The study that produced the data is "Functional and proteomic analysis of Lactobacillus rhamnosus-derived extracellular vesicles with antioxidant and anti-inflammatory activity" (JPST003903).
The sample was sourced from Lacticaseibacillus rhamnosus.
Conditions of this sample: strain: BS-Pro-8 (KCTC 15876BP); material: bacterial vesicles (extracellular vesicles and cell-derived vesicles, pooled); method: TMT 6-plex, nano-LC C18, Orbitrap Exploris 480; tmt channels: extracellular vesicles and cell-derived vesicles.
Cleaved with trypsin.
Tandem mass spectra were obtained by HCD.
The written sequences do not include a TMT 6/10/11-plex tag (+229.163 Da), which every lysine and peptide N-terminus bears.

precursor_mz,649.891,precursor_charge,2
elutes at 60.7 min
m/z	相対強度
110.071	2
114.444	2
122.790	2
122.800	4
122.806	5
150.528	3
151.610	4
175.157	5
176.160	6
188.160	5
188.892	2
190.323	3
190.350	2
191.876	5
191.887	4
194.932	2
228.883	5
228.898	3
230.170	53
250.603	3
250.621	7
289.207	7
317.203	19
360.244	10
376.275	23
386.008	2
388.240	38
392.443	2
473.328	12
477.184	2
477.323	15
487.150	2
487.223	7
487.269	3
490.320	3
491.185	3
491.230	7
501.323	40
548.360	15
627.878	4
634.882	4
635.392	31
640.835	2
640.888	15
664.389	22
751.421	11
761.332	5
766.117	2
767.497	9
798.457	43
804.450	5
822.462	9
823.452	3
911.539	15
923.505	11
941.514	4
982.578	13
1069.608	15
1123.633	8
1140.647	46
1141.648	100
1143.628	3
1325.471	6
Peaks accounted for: 376.275 y1 +K, 477.323 y2 +T, 548.360 y3 +A, 635.392 y4 +S, 798.457 y5 +Y, 911.539 y6 +I, 982.578 y7 +A, 317.203 b1 +S, 388.240 b2 +A, 501.323 b3 +I, 664.389 b4 +Y, 751.421 b5 +S, 822.462 b6 +A, 923.505 b7 +T, 804.450 b6-H2O, 289.207 a1, 360.244 a2, 473.328 a3, 640.888 precursor-H2O^2, 230.170 cleaved tag
Possible peptides:
1) SAIYSATK (prob. 99%)
Bonds covered: 7 of 7
Stretches of unproven order: none